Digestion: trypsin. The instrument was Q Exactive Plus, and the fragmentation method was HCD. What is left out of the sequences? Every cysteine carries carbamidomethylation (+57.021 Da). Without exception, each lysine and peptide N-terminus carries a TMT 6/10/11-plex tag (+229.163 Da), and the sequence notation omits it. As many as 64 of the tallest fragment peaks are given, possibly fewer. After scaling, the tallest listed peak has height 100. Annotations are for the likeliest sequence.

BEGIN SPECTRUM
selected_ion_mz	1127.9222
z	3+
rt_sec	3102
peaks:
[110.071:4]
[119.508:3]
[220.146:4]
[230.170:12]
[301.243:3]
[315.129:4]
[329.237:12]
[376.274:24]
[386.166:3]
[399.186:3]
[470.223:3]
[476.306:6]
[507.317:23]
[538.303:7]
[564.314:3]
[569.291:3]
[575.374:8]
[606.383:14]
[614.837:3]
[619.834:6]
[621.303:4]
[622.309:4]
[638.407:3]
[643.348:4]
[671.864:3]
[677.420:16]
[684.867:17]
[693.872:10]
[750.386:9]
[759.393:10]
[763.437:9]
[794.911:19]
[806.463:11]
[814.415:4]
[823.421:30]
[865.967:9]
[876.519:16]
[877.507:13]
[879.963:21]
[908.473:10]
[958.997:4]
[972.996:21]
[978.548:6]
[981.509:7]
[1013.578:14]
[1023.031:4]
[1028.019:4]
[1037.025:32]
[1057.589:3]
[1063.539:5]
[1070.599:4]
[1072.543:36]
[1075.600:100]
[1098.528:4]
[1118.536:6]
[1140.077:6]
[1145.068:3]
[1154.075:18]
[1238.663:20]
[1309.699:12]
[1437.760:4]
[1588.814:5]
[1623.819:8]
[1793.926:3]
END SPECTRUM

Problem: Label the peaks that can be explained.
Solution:
- y1, 376.27
- y2, 507.32
- y3, 606.38
- y4, 677.42
- y5, 806.46
- y6, 877.51
- y7, 978.55
- y8, 1075.60
- y8^2, 538.30
- y9, 1238.66
- y9^2, 619.83
- y10, 1309.70
- y11, 1437.76
- y13, 1623.82
- y15, 1793.93
- b1, 329.24
- b2, 476.31
- b3, 575.37
- b5, 763.44
- b6, 876.52
- b7, 1013.58
- b8, 1070.60
- b9^2, 564.31
- b10^2, 614.84
- b11^2, 643.35
- b12^2, 693.87
- b13^2, 759.39
- b14, 1588.81
- b14^2, 794.91
- b15^2, 823.42
- b16^2, 879.96
- b17^2, 908.47
- b18^2, 973.00
- b19^2, 1037.03
- b20^2, 1072.54
- b21^2, 1154.08
- y8-H2O, 1057.59
- b12-H2O^2, 684.87
- b13-H2O^2, 750.39
- b15-H2O^2, 814.42
- b19-H2O^2, 1028.02
- b20-H2O^2, 1063.54
- b21-H2O^2, 1145.07
- a1, 301.24
- internal GEQ, 315.13
- internal GEQA, 386.17
- internal PTAE, 399.19
- internal PTAEA, 470.22
- internal PTAEAV, 569.29
- immonium H, 110.07
- tag ion, 230.17

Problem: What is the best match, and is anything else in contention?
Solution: VFVGMLHGGTGTMAGLGEQAYPTAEAVMK
Probability: 99%
Competing matches: none close

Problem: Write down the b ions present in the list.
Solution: b1, b2, b3, b5, b6, b7, b8, b9, b10, b11, b12, b13, b14, b15, b16, b17, b18, b19, b20 and b21.

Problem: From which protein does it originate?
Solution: Adenylosuccinate lyase (DQK91_02565, A0A6P1ZM09), residues 188 to 216.